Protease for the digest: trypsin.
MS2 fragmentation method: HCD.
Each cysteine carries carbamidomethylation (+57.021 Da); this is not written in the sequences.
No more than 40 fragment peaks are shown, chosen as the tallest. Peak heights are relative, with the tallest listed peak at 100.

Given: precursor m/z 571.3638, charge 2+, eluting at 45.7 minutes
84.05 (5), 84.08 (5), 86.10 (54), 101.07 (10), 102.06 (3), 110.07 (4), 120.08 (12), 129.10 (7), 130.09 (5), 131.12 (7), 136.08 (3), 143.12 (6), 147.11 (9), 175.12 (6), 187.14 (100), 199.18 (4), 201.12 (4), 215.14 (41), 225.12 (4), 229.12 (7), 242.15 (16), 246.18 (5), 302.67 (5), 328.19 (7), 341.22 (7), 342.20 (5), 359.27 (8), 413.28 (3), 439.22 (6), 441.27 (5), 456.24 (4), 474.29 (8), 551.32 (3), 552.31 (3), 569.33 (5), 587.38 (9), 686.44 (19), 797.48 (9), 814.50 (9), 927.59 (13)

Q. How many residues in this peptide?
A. Residues: 10.

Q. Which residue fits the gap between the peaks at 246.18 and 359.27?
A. The peaks are 113.09 apart, matching leucine or isoleucine (L/I) with residue mass 113.08.

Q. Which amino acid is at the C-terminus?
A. Lysine, K.

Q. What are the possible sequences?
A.
* TLLQVLDLVK [0.99]

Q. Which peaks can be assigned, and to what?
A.
84.05 → immonium Q-NH3
84.08 → immonium K-NH3
86.10 → immonium L/I
101.07 → immonium Q
129.10 → y1-H2O
130.09 → y1-NH3
147.11 → y1
187.14 → a2
201.12 → internal-LD-CO
215.14 → b2
229.12 → internal-LD
242.15 → internal-LQ
246.18 → y2
328.19 → internal-VLD
341.22 → internal-LQV
342.20 → internal-LDL
359.27 → y3
441.27 → internal-VLDL
474.29 → y4
587.38 → y5
686.44 → y6
797.48 → y7-NH3
814.50 → y7
927.59 → y8